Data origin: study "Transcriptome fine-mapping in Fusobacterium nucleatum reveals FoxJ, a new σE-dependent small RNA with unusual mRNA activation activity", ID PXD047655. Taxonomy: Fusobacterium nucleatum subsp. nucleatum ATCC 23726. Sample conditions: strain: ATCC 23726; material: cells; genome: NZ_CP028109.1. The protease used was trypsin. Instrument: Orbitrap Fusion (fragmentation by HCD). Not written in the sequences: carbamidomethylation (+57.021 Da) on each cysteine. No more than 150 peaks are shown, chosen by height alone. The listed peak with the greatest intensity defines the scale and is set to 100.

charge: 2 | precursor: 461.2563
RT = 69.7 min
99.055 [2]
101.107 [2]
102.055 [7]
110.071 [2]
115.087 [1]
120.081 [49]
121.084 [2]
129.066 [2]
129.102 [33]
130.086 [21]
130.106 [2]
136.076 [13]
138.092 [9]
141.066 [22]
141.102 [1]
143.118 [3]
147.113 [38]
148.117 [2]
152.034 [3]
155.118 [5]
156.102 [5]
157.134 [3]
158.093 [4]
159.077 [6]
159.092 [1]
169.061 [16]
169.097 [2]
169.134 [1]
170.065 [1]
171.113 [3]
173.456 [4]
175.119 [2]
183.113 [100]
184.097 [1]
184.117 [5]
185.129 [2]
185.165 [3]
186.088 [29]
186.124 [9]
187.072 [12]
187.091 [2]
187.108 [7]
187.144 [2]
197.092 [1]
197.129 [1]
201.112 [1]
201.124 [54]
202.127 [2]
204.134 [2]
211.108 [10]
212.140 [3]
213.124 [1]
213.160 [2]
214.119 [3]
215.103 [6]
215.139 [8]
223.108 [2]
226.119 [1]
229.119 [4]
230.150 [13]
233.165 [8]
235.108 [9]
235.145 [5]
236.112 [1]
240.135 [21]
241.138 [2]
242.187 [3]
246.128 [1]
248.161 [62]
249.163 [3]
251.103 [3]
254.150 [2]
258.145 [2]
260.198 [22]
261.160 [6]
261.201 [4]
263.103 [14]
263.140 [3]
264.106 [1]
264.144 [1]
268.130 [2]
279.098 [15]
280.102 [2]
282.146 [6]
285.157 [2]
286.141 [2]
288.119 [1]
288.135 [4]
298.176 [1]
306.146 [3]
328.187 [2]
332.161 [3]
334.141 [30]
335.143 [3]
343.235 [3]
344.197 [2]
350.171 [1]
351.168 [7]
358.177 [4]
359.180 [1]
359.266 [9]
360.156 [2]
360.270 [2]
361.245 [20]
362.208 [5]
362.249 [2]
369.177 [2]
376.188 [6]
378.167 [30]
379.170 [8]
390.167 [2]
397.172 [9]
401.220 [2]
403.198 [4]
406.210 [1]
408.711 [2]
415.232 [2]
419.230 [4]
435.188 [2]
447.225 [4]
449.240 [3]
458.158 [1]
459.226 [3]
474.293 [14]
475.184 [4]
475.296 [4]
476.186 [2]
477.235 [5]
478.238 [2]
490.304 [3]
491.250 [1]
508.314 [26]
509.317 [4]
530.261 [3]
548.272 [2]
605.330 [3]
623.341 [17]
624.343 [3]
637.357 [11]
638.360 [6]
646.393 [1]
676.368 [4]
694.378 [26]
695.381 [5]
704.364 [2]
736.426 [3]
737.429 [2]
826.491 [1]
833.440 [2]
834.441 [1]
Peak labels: 147.113 is y_1, 260.198 is y_2, 359.266 is y_3, 474.293 is y_4, 637.357 is y_5, 736.426 is y_6, 186.088 is b_2, 285.157 is b_3, 129.102 is y_1-H2O, 130.086 is y_1-NH3, 242.187 is y_2-H2O, 833.440 is y_7-NH3, 169.061 is b_2-NH3, 268.130 is b_3-NH3, 158.093 is a_2, 101.107 is immonium K, 136.076 is immonium Y, 130.106 is y_1-H2O iso1, 148.117 is y_1 iso1, 170.065 is b_2-NH3 iso1, 187.091 is b_2 iso1, 261.201 is y_2 iso1, 360.270 is y_3 iso1, 475.296 is y_4 iso1, 638.360 is y_5 iso1, 737.429 is y_6 iso1, 834.441 is y_7-NH3 iso1
Candidate: ANVYDVLK (almost certain)
Modified residues: none
Formula: C42H68N10O13
Precursor error: +1.4 ppm
Bond coverage: 6 of 7
Precursor neutral mass: 920.498 Da
Another precursor seems to contribute: EVADFLTK (2+, m/z 461.75): 229.119 is b_2, 248.161 is y_2, 361.245 is y_3, 508.314 is y_4, 623.341 is y_5, 694.378 is y_6